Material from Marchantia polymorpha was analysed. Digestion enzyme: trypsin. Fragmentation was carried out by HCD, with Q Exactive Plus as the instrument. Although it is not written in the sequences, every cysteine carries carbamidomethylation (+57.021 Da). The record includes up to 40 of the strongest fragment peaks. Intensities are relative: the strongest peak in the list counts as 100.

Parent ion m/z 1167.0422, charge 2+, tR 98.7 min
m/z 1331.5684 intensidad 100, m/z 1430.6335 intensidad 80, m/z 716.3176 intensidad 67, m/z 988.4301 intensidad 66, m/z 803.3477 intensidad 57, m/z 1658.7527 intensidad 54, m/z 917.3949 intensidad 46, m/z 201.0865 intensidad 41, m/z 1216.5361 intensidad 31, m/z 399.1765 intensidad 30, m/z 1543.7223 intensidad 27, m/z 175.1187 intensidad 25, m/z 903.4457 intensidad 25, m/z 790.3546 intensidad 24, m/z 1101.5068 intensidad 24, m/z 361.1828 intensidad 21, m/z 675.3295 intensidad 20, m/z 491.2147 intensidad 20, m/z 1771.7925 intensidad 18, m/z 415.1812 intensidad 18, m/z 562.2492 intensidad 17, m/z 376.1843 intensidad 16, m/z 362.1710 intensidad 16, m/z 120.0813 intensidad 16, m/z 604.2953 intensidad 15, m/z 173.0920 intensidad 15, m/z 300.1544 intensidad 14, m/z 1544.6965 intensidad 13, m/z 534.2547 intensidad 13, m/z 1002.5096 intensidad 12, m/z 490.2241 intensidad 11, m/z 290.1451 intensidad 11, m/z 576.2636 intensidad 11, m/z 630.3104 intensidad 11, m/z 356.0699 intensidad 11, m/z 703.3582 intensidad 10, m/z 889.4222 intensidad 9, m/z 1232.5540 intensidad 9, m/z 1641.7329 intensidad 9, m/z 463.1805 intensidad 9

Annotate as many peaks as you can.
immonium F = 120.08, a2 = 173.09, y1 = 175.12, b2 = 201.09, y2 = 290.15, b3 = 300.15, y3 = 361.18, internal VDF = 362.17, internal DFL = 376.18, b4 = 415.18, y4 = 490.22, internal EVDF = 491.21, a5 = 534.25, b5 = 562.25, b6 = 675.33, y6 = 716.32, b7 = 790.35, y7 = 803.35, b8 = 903.45, y8 = 917.39, y9 = 988.43, b9 = 1002.51, y10 = 1101.51, y11 = 1216.54, b11 = 1232.55, y12 = 1331.57, y13 = 1430.63, y14 = 1543.72, y15-17 = 1641.73, y15 = 1658.75

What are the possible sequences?
  AEVDFLDLVDDLANSPEEADR (prob. 0.99)

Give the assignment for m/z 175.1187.
The ion y1 accounts for m/z 175.1187: the last residue (R), charge 1+.